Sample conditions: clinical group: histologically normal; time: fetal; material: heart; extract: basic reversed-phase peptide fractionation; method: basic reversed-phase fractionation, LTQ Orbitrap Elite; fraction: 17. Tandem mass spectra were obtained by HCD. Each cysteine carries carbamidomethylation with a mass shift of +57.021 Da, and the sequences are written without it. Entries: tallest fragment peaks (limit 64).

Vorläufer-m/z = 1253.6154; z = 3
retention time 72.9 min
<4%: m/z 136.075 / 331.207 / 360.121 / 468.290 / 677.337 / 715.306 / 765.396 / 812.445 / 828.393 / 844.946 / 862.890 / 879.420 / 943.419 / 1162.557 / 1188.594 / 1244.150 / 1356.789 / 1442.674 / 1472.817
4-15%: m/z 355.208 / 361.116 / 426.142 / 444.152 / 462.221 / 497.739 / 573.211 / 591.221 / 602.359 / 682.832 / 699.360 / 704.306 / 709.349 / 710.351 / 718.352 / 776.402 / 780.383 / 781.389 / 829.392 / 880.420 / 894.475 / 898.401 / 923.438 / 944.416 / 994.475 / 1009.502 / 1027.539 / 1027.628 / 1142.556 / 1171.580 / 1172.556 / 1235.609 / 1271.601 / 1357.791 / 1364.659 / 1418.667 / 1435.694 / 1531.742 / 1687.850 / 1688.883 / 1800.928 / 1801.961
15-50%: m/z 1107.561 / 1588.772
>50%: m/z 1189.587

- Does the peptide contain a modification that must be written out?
  Yes. Modification list: oxidation on M8.

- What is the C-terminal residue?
  Lysine, i.e. K.

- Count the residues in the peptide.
  The peptide has 33 residues.

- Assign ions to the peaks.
  355.21 -> y3 +HAK; 468.29 -> y4 +I; 699.36 -> y6 +CA; 812.45 -> y7 +L; 1027.54 -> y9 +TN; 1142.56 -> y10 +D; 1271.60 -> y11 +E; 1418.67 -> y12 +F; 1531.74 -> y13 +L; 1588.77 -> y14 +G; 1687.85 -> y15 +V; 1800.93 -> y16 +L; 1162.56 -> y20++; 677.34 -> b6; 776.40 -> b7 +V; 923.44 -> b8 +M[+15.9949]; 462.22 -> b8++; 994.48 -> b9 +A; 497.74 -> b9++; 1107.56 -> b10 +L; 1235.61 -> b11 +Q; 1364.66 -> b12 +E; 682.83 -> b12++; 1435.69 -> b13 +A; 718.35 -> b13++; 862.89 -> b15++ +CE; 898.40 -> b16++ +A; 1009.50 -> y18-NH3++; 709.35 -> b13-H2O++; 361.12 -> int(EAC); 136.08 -> immonium Y

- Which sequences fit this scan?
  RFQSSAVM[+15.9949]ALQEACEAYLVGLFEDTNLCAIHAK
Est. probability: 0.99
Alternative assignments: none in contention

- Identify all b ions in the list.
  b6, b7, b8, b9, b10, b11, b12, b13, b15 and b16.